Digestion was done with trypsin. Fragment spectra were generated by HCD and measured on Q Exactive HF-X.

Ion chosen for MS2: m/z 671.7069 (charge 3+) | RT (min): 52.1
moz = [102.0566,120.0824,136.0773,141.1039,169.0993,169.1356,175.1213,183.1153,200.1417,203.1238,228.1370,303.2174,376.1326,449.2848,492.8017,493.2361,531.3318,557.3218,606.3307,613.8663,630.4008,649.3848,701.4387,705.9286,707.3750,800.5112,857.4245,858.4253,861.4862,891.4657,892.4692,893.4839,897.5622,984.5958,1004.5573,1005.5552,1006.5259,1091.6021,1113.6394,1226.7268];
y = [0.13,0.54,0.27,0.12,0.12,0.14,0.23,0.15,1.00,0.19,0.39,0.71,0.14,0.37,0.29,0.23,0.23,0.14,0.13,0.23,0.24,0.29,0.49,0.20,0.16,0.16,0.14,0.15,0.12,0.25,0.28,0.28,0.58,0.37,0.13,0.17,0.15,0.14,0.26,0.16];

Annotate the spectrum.
| m/z | ion |
|---|---|
| 175.1213 | y1 +R |
| 303.2174 | y2 +K |
| 531.3318 | y4 +ID |
| 630.4008 | y5 +V |
| 701.4387 | y6 +A |
| 800.5112 | y7 +V |
| 897.5622 | y8 +P |
| 449.2848 | y8 2+ |
| 984.5958 | y9 +S |
| 492.8017 | y9 2+ |
| 1113.6394 | y10 +E |
| 557.3218 | y10 2+ |
| 1226.7268 | y11 +L |
| 613.8663 | y11 2+ |
| 649.3848 | y12 2+ +A |
| 705.9286 | y13 2+ +L |
| 893.4839 | y16 2+ +NNM[Oxidation] |
| 228.1370 | b2 +NL |
| 861.4862 | y16-CH4SO 2+ |
| 200.1417 | a2 |
| 376.1326 | int(NNM[Oxidation]) |
| 102.0566 | imm E |

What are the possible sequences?
NLNNM[Oxidation]LALESPVAVIDKR (high, 99%)
Probably co-isolated: LRELTYDLPAMTISSSGR [z=3] - y6 606.3307, y7 707.3750, b7 891.4657, b8 1004.5573